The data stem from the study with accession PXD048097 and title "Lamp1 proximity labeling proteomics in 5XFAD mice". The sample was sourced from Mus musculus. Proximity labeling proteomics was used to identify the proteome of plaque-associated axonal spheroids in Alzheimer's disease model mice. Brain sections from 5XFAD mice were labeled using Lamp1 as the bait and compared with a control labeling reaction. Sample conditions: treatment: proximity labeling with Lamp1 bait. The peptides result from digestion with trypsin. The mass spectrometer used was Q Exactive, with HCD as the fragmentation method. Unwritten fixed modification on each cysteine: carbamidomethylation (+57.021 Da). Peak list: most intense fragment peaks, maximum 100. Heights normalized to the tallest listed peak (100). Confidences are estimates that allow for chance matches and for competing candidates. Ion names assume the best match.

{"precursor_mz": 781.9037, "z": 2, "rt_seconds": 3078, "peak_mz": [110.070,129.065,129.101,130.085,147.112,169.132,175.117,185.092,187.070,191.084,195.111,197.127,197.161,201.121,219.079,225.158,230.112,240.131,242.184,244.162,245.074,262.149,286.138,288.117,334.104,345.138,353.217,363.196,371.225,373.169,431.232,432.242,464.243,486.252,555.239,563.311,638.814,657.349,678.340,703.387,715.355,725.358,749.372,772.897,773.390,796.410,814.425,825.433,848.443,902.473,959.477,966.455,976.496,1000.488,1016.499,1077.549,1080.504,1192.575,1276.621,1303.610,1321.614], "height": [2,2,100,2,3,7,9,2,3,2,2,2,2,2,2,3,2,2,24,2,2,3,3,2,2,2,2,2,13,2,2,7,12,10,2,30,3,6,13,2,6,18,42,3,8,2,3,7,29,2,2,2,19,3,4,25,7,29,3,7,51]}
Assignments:
- y1, 175.12
- y2, 262.15
- y3, 363.20
- y4, 464.24
- y5, 563.31
- y6, 678.34
- y7, 749.37
- y8, 848.44
- y9, 976.50
- y10, 1077.55
- y11, 1192.58
- y12, 1321.61
- y13^2, 725.36
- b2, 242.18
- b3, 371.23
- b4, 486.25
- b6, 715.36
- b7, 814.43
- b9, 1000.49
- y9-NH3, 959.48
- y12-H2O, 1303.61
- b2-NH3, 225.16
- b3-H2O, 353.22
- b7-H2O, 796.41
- precursor-H2O^2, 772.90
- precursor-NH3^2, 773.39
- internal AD, 187.07
- internal VT, 201.12
- internal TQ, 230.11
- internal ED, 245.07
- internal VAD, 286.14
- internal DTQ, 345.14
- internal KED, 373.17
Proposed peptide: LKEDTQVADVTTSR
Chance of being right: 0.99
Mods: none
Elemental formula: C64H111N19O26
Monoisotopic mass: 1561.7948 Da
Error: -1.2 ppm
Intensity explained: 68%